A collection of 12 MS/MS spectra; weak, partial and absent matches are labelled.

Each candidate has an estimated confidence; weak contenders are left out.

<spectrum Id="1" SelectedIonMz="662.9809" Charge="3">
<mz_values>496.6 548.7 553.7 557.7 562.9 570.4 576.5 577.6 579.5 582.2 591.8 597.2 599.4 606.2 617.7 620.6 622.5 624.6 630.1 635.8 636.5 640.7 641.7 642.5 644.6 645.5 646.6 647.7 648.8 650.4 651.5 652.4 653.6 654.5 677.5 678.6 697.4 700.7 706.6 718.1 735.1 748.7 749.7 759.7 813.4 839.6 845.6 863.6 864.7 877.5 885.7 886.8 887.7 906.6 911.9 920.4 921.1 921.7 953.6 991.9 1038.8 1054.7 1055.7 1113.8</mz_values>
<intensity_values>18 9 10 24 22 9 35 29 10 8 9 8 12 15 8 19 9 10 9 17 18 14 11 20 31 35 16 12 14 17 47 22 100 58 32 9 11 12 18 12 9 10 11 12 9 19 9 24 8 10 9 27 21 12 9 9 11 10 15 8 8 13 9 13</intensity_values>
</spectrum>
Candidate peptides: none found

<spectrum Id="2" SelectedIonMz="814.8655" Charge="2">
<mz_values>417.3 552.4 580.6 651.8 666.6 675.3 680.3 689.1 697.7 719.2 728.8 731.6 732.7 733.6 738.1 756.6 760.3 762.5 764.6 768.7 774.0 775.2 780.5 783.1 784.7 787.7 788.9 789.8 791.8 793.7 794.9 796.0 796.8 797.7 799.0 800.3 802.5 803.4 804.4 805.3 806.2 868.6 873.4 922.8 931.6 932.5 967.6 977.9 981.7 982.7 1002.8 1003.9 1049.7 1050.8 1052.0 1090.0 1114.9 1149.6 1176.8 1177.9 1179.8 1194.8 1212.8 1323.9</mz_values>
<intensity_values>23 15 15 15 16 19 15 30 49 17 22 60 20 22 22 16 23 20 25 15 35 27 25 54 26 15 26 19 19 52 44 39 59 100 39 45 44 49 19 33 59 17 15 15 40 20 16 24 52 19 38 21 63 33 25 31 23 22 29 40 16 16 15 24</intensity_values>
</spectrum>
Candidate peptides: no peptide assigned

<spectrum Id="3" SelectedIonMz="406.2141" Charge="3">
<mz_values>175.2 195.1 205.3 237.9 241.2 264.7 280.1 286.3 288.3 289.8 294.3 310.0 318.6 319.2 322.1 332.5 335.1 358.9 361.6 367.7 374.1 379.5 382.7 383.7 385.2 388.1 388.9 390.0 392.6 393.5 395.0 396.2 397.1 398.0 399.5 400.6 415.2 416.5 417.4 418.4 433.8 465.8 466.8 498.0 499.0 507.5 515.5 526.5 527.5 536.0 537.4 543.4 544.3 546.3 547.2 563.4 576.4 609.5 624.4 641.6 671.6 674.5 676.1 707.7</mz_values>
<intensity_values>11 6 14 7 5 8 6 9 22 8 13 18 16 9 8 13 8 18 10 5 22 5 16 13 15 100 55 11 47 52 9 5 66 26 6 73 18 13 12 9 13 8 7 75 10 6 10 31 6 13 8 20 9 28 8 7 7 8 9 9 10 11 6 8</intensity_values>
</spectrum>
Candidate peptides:
1. REEQKEELR (0.85)
Modifications: none
Explained intensity: 12%
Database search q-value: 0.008
Order taken from the database: R1-E2
Interpreted peaks: 546.3 -> y4 | 288.3 -> y2 | 543.4 -> b4 | 415.2 -> b3 | 175.2 -> y1 | 674.5 -> y5 | 286.3 -> b2 | 544.3 -> b4 13C | 547.2 -> y4 13C

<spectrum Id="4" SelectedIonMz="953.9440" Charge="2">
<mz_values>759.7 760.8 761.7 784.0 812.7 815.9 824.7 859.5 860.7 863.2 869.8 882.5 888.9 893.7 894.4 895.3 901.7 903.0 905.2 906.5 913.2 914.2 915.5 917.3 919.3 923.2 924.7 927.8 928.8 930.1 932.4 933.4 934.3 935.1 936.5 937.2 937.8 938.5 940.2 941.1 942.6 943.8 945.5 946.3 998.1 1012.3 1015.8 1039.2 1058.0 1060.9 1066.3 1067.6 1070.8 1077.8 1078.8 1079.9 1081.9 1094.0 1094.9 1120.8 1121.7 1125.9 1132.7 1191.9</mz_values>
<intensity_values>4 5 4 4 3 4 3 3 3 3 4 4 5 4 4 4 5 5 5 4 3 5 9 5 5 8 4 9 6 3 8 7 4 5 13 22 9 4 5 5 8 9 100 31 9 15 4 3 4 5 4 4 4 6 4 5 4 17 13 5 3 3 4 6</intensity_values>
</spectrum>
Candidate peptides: not identified

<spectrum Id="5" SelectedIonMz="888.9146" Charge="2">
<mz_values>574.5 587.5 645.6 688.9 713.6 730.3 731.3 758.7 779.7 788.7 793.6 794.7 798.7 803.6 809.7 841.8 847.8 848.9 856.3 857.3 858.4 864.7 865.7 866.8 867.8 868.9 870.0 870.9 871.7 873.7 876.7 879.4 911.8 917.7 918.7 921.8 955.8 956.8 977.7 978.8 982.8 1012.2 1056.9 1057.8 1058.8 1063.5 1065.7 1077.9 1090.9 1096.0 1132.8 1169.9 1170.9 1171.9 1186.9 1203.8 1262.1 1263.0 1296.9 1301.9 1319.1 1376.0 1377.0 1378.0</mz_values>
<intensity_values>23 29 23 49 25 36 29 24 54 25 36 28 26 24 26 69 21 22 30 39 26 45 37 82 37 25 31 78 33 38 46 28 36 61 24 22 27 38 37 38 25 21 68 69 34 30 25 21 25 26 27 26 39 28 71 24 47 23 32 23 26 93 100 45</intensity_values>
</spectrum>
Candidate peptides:
1. MSM(ox)VDEM(ox)YLASLINK (0.15)
2. M(ox)SMVDEM(ox)YLASLINK (0.10)
3. M(ox)SM(ox)VDEMYLASLINK (0.10)
Interpreted peaks (top candidate): 856.3 -> b7 | 758.7 -> y7 | 645.6 -> y6 | 574.5 -> y5

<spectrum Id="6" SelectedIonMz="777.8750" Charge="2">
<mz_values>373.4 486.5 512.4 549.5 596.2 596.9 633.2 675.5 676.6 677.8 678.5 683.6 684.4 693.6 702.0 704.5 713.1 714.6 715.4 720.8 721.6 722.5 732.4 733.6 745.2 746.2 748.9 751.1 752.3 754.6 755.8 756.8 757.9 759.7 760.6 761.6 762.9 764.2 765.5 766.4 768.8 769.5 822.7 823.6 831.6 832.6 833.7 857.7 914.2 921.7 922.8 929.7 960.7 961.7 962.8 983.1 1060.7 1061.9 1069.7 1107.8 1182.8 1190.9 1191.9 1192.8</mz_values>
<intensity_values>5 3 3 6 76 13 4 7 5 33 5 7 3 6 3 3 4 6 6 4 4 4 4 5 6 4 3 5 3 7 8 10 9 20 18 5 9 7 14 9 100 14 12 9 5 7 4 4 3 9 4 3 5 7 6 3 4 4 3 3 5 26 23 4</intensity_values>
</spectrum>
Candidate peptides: no peptide assigned

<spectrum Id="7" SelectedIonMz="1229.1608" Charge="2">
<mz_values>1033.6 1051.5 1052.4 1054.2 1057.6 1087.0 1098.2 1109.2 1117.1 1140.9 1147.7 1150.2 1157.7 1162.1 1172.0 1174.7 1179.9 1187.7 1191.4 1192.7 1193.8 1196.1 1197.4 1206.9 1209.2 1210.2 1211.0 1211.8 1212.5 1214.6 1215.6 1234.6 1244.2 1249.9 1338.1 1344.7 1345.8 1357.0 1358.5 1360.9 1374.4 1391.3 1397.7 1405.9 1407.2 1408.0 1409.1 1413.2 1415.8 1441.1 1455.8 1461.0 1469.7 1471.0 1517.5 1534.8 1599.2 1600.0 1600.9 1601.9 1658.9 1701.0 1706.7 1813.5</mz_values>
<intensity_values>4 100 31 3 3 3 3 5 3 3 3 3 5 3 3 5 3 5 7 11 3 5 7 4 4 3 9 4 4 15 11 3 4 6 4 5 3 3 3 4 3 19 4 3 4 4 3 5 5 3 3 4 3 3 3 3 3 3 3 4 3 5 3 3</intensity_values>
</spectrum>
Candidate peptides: no peptide assigned

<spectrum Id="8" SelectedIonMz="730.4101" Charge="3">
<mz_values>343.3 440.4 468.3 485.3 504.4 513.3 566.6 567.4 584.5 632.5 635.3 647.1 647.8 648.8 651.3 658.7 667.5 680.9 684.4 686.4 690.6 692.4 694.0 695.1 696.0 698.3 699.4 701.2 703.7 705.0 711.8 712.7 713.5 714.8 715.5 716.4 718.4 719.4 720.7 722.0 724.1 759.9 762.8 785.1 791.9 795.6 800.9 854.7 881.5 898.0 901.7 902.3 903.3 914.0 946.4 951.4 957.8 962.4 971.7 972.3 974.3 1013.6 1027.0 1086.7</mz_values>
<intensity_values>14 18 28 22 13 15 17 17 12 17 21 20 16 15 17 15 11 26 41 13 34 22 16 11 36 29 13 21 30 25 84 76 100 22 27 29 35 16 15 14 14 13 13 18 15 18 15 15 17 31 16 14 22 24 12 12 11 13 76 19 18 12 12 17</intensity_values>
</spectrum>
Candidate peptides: no reliable match

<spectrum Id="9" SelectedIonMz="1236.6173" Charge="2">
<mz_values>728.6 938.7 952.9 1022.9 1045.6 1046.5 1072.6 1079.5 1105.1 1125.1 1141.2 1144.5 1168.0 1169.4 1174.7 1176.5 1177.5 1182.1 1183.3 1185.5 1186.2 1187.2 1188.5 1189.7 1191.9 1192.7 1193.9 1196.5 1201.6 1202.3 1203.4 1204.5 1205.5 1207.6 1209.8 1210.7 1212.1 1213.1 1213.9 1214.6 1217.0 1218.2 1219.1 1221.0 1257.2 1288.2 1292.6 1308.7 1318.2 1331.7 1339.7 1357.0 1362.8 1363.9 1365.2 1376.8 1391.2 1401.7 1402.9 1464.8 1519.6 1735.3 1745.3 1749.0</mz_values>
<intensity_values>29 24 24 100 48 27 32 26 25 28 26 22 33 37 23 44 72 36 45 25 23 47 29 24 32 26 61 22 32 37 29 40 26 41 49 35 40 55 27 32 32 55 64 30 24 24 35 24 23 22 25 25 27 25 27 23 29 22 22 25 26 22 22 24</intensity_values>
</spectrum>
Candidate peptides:
1. EADIPVIM(ox)DAGGFDSPIPEELLK (0.35)
2. GQEIVIELYMEAHM(ox)LPDKPSR (0.10)
Interpreted peaks (top candidate): 1022.9 -> y19++ | 1185.5 -> b12 | 938.7 -> y8 | 1401.7 -> y13 | 1402.9 -> y13 13C

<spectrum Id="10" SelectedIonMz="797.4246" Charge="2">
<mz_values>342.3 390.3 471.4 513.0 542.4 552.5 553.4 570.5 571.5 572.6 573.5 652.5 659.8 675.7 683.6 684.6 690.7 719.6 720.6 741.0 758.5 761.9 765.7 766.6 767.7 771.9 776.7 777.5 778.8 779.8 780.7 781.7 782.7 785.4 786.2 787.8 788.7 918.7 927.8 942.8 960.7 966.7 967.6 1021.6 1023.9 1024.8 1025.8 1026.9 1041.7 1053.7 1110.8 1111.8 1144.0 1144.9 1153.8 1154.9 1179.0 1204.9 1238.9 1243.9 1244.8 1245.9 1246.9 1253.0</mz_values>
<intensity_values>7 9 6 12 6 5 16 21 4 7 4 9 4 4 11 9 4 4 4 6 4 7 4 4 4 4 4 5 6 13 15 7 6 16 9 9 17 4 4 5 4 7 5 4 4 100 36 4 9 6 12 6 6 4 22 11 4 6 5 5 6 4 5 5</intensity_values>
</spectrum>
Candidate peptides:
1. VELVEPPEGAVIGER (0.35)
Interpreted peaks: 1024.8 -> y10 | 1025.8 -> y10 13C | 1153.8 -> y11 | 570.5 -> b5 | 788.7 -> precursor-H2O++ | 553.4 -> b5-NH3 | 513.0 -> y10++ | 1154.9 -> y11 13C | 683.6 -> y13++ or y7-H2O | 342.3 -> b3 | 542.4 -> a5 | 552.5 -> b5-H2O | 1253.0 -> y12 | 927.8 -> y9 | 571.5 -> b5 13C | 1021.6 -> b10

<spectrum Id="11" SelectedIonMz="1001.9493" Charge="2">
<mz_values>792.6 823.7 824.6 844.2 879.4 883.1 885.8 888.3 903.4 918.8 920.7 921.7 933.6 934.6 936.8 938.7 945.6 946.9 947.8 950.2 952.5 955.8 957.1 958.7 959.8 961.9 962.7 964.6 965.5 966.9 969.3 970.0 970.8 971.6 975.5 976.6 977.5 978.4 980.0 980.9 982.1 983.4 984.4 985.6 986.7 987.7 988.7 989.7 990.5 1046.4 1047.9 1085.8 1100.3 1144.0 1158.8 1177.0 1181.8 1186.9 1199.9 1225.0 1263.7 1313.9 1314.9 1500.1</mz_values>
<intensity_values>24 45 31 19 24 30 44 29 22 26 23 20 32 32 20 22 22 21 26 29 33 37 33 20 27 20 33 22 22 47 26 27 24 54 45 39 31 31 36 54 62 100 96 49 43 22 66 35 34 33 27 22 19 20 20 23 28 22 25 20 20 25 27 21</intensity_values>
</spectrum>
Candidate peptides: no peptide assigned

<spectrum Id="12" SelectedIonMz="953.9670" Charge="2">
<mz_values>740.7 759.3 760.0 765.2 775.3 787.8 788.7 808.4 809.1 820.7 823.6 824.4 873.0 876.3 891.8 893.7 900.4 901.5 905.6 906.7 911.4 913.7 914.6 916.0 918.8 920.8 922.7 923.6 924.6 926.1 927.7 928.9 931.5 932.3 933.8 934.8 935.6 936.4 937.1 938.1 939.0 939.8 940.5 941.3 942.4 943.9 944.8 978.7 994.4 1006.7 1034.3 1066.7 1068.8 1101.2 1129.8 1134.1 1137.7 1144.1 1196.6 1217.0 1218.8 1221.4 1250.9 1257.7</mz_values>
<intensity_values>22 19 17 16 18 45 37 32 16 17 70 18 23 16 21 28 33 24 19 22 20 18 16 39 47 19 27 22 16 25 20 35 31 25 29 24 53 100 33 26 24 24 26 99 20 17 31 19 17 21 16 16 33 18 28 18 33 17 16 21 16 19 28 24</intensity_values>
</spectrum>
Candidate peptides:
1. FVSGHELMLDGASTVTDK (0.99)
Modifications: none
Explained intensity: 12%
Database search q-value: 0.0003
Order taken from the database: F1-S3, G4-E6, G11-A12, S13-K18
Interpreted peaks: 787.8 -> y15++ | 1137.7 -> y11 | 1250.9 -> y12 | 893.7 -> y9 | 1129.8 -> b10 | 1257.7 -> b12 | 1006.7 -> y10

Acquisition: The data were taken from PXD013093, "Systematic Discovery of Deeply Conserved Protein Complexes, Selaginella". The sample analysed here came from Selaginella moellendorffii. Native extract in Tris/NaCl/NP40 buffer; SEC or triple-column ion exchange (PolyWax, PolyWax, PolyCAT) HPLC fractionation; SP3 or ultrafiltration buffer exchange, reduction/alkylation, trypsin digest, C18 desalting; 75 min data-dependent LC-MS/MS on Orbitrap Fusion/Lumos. The peptides come from proteins digested with trypsin. Mass spectrometer used: Orbitrap Fusion Lumos. The fragment scans are low resolution (about ±0.5 m/z).